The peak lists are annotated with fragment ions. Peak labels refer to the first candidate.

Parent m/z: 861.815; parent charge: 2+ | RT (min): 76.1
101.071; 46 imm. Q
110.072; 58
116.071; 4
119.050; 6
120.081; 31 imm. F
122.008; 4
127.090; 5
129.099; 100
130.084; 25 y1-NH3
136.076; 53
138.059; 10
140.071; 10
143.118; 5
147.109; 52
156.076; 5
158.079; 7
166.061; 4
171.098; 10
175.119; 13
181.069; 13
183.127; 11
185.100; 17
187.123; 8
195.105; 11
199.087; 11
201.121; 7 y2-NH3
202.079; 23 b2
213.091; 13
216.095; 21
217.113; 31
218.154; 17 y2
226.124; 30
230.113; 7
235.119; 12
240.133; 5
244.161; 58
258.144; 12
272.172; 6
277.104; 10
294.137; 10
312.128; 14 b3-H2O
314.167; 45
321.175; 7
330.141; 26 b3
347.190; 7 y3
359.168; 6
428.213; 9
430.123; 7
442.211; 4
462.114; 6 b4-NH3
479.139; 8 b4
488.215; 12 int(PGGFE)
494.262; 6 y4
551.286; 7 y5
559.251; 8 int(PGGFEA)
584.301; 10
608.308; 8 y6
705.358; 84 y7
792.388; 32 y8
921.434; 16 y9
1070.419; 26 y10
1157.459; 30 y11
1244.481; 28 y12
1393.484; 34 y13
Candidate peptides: {"NSQC[Methylthio]SSC[Methylthio]ESPGGFEAK": "secure, 99%"}
Elemental formula: C66H103N19O27S4; Protein: Outer membrane lipoprotein MapA (mapA, A8FM78); Location: 34-49; Protein's organism: Campylobacter jejuni

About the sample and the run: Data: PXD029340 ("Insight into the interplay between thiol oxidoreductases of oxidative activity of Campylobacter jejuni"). Sampled organism(s): Campylobacter jejuni subsp. jejuni 81116. Conditions of this sample: strain: 81116; genome: CP000814; material: cells; extract: periplasmic proteins (osmotic shock, TCA precipitation); medium: BHI with 5% fetal bovine serum; time: 16-18 h; setting: microaerobic, 37 °C. The digest was prepared with trypsin. Tandem mass spectra were obtained on Q Exactive.